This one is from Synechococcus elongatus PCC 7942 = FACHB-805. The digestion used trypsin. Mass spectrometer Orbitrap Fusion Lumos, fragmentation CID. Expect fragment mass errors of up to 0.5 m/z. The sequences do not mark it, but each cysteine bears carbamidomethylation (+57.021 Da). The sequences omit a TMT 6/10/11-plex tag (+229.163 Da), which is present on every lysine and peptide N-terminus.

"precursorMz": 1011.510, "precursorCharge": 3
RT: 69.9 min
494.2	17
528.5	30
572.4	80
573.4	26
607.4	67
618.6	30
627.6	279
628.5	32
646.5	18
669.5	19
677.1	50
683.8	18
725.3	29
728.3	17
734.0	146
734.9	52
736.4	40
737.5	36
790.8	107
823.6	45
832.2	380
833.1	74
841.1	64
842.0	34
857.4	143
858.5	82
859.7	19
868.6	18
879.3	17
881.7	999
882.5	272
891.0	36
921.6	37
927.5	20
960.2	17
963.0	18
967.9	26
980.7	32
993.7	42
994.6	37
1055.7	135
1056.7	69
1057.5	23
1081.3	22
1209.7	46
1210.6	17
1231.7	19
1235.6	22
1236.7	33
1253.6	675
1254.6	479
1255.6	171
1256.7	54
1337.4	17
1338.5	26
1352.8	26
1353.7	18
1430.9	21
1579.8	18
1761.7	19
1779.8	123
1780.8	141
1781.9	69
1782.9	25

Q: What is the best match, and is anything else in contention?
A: YTIEGQCQQELTVPTPTPSTPSNVR (99%)

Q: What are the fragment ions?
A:
- y5, 572.4
- y8, 857.4
- y10, 1055.7
- y10^2+, 528.5
- y12, 1253.6
- y12^2+, 627.6
- y13, 1352.8
- y13^2+, 677.1
- b3, 607.4
- b4, 736.4
- b6, 921.6
- b8, 1209.7
- b10^2+, 734.0
- b11, 1579.8
- b11^2+, 790.8
- b12^2+, 841.1
- b13, 1779.8
- y12-17, 1236.7
- b12-18^2+, 832.2
- b13-18^2+, 881.7
- b15-18^2+, 980.7
- y5 iso1, 573.4
- y8 iso1, 858.5
- b8 iso1, 1210.6
- y12 iso1, 1254.6
- y13 iso1, 1353.7
- b13 iso1, 1780.8

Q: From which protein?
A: Xylose repressor (Synpcc7942_2111, Q31LC8), residues 22 to 46.

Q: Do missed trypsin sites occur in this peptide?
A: No missed sites.

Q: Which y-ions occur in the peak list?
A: y5, y8, y10, y12 and y13.

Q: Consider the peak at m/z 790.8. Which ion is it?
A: The ion at m/z 790.8 is b11^2+, corresponding to the first 11 residues (YTIEGQCQQEL), charge 2+.